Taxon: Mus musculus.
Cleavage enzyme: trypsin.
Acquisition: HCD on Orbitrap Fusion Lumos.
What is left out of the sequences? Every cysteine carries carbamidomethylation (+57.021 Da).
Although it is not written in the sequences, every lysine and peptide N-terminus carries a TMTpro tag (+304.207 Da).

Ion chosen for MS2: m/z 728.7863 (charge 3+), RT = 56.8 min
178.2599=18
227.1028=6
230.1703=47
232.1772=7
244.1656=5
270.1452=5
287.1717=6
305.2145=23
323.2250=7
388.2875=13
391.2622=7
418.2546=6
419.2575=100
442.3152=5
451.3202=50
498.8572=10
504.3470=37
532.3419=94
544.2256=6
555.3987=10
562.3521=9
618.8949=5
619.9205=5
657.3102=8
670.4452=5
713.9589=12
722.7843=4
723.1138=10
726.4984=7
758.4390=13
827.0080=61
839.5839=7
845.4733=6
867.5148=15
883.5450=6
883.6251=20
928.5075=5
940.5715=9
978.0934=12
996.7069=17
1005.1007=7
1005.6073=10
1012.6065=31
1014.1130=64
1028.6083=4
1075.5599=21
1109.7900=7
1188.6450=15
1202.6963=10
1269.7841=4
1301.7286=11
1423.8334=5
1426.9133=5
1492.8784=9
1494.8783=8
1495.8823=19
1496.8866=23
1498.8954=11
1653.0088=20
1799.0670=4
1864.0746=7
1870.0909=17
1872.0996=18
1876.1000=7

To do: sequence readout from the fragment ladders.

The precursor ion at m/z 728.7863 carries charge 3+, so its neutral mass is 2183.337 Da.

The y-ion series, read from the C-terminus, with a start of 19.018 (water plus a proton):
y1 451.3202: +432.3024 = K(+304.21)
y2 883.6251: +432.3049 = K(+304.21)
y3 996.7069: +113.0818 = L/I
y4 1109.7900: +113.0831 = L/I
y? 1426.9133: +317.1233 = a gap that may be M + W (this step gives no order)
y? 1653.0088: +226.0955 = a gap that may be E + P (this step gives no order)
Last y ion to MH+: 531.34 = a gap that may be A + R, or L/I + N, or Q + V, after taking off the terminal +304.21 (this step gives no order)

b series, N-terminal end first, starting from the mass of a proton (1.007):
b1 419.2575: +418.2502 = N with the terminal +304.21
b2 532.3419: +113.0844 = L/I
b4 758.4390: +226.0971 = a gap that may be E + P (this step gives no order)
b5 845.4733: +87.0343 = S
b7 1075.5599: +230.0866 = a gap that may be E + T (this step gives no order)
b8 1188.6450: +113.0851 = L/I
b9 1301.7286: +113.0836 = L/I
Spacing between the final b ion and MH+ minus water: 864.61 = a mass that would fit K(+304.21) + K(+304.21)

Result: NL{226.0971}S{230.0866}LLKK, incomplete where a mass is shown. Leu and Ile weigh the same, so both are written L.

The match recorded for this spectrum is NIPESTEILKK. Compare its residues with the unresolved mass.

PE weighs 226.095, for the gap of 226.0971.
TE weighs 230.090, for the gap of 230.0866.
Whole peptide: calculated 2183.335 Da, measured 2183.337.

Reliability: 0.99
Peak labels: 451.3202 -> y1+; 883.6251 -> y2+; 442.3152 -> y2++; 996.7069 -> y3+; 498.8572 -> y3++; 1109.7900 -> y4+; 555.3987 -> y4++; 619.9205 -> y5++; 670.4452 -> y6++; 1426.9133 -> y7+; 713.9589 -> y7++; 1653.0088 -> y9+; 827.0080 -> y9++; 883.5450 -> y10++; 419.2575 -> b1+; 532.3419 -> b2+; 758.4390 -> b4+; 845.4733 -> b5+; 1075.5599 -> b7+; 1188.6450 -> b8+; 1301.7286 -> b9+; 867.5148 -> b10++; 928.5075 -> b6-H2O+; 391.2622 -> a1+; 504.3470 -> a2+; 722.7843 -> parent-H2O+++; 723.1138 -> parent-NH3+++; 227.1028 -> internal-PE; 544.2256 -> internal-PESTE; 657.3102 -> internal-PESTEI; 305.2145 -> tag ion